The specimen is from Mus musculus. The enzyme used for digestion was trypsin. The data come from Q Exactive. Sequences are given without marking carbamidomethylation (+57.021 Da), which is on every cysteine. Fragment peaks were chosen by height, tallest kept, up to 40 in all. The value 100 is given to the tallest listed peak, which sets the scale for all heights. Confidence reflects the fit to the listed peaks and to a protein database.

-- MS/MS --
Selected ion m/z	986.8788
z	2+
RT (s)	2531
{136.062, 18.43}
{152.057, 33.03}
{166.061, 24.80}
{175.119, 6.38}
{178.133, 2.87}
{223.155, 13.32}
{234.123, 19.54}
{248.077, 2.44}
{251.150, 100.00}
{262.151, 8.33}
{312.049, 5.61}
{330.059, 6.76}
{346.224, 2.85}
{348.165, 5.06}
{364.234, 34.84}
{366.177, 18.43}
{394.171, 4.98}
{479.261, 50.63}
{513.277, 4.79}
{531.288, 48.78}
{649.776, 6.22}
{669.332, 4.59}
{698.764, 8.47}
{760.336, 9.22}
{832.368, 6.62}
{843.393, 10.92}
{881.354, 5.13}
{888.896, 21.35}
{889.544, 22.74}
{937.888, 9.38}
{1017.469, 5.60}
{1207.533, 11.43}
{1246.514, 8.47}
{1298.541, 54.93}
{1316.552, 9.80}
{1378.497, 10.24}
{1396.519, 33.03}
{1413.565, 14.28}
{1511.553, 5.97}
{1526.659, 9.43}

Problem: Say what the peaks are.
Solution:
- 175.119: y1
- 223.155: a2
- 251.150: b2
- 262.151: y2
- 346.224: b3-H2O
- 364.234: b3
- 366.177: int HID
- 479.261: b4
- 513.277: y5-H2O
- 531.288: y5
- 698.764: y12-H3PO4++
- 760.336: y7-H3PO4
- 881.354: y15-H3PO4++
- 937.888: p-H3PO4++
- 1017.469: b9-H3PO4
- 1396.519: y12-H3PO4
- 1511.553: y13-H3PO4

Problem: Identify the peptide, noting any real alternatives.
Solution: IHIDPES(+79.97)QDCS(+79.97)PATSR
Probability correct: 0.99

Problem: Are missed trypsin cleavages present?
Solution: Zero missed sites.

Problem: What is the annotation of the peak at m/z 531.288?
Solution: The peak at m/z 531.288 belongs to y5, i.e. the last 5 residues (PATSR), charge 1+.

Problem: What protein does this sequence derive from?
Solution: PDZ and LIM domain protein 4 (Pdlim4, P70271), residues 101 to 116.

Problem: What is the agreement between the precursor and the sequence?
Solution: Since the calculated m/z is 986.8790, the error works out to -0.2 ppm.